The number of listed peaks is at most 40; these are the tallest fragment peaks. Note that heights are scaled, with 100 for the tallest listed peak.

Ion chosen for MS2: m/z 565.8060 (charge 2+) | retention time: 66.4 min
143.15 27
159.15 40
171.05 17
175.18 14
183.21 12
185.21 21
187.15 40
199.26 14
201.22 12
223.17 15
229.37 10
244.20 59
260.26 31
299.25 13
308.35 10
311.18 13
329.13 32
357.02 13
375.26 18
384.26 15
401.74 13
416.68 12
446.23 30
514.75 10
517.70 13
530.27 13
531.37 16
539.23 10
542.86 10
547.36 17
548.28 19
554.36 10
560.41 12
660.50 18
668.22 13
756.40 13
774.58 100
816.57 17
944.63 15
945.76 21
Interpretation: DAGINTIADLK (99%)
PTMs: none
Molecular formula: C48H83N13O18
Theoretical neutral mass: 1129.5979 Da
Precursor error: -0.4 ppm
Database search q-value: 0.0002
Protein: Immunogenic protein (DR_1649, Q9RTV5)
Location: 124-134
Taxon: Deinococcus radiodurans
Observed mass: 1129.597 Da
Order not fixed by the main ion series: D1-A2, T6-I7, L10-K11
Peak assignments: 774.58 y7; 244.20 b3; 159.15 a2; 187.15 b2; 260.26 y2; 446.23 y4; 375.26 y3; 660.50 y6; 944.63 y9; 756.40 b8; 554.36 b6-H2O

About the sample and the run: The enzyme used for digestion was trypsin. Which fragmentation method? HCD. Low-resolution MS/MS; allow 0.5 m/z on fragment masses.